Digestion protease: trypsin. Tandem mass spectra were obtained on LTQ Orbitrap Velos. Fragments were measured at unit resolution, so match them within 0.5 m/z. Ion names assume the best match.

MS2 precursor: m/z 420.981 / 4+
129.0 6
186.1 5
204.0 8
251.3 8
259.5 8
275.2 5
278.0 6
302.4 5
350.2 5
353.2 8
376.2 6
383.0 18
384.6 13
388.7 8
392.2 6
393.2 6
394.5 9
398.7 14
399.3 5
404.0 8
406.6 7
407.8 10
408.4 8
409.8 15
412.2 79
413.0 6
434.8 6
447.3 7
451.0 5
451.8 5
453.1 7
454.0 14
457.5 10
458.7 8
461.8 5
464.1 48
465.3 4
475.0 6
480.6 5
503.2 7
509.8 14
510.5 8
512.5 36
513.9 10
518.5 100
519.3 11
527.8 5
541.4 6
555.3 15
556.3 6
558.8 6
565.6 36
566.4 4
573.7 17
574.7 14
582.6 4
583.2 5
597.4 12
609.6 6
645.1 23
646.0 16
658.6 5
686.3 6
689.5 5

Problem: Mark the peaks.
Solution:
mz,ion
509.8,y8++
645.1,y11++ +AAQ
457.5,b8++
513.9,b9++ +L
512.5,b13+++
447.3,b4-NH3
388.7,b7++ or b10+++
464.1,y12+++ or b4
518.5,y4 or y13+++

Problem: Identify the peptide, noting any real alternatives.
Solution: KYTAAQLHLHWGQK
P(correct): 0.99
Other contenders: none in contention

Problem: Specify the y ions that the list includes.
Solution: y8 and y11.